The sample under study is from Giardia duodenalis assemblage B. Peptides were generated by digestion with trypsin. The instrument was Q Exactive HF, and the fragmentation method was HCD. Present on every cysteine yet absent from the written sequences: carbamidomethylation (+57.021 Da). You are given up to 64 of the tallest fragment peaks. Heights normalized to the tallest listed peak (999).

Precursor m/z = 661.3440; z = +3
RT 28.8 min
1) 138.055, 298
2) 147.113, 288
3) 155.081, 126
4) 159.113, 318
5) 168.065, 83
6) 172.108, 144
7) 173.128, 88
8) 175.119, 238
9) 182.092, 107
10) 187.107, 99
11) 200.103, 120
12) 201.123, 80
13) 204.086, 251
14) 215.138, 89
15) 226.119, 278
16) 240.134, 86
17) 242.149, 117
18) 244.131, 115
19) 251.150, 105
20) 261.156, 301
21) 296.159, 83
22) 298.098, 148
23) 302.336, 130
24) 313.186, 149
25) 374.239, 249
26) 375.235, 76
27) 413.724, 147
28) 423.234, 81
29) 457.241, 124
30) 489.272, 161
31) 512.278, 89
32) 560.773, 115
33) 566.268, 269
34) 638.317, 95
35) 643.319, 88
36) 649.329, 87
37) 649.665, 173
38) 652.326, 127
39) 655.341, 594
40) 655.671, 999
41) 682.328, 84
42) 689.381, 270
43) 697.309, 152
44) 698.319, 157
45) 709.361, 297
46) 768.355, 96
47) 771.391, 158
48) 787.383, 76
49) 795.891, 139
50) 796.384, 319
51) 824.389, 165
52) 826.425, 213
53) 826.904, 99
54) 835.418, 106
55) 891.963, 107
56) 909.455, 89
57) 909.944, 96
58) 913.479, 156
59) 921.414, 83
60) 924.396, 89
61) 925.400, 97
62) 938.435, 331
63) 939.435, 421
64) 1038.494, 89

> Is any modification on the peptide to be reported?
No.

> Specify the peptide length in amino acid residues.
Length: 17 residues.

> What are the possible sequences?
QALQKEEELSHSIDLNK
Estimated confidence: 99%

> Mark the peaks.
147.113 [y1]; 172.108 [a2]; 173.128 [LS-CO internal]; 182.092 [b2-H2O]; 200.103 [b2]; 201.123 [LS internal]; 242.149 [LQ internal]; 244.131 [y2-NH3]; 261.156 [y2]; 296.159 [b3-NH3]; 313.186 [b3]; 374.239 [y3]; 413.724 [y7 2+]; 423.234 [b4-H2O]; 457.241 [y8 2+]; 638.317 [b11-H2O 2+]; 655.341 [precursor-H2O 3+]; 655.671 [precursor-NH3 3+]; 682.328 [b12-NH3 2+]; 689.381 [y6]; 771.391 [y13 2+]; 795.891 [b14-H2O 2+]; 796.384 [b14-NH3 2+]; 826.904 [y14-NH3 2+]; 835.418 [y14 2+]; 891.963 [y15 2+]; 909.455 [b16-H2O 2+]; 909.944 [b16-NH3 2+]; 913.479 [y8]; 939.435 [b8-NH3]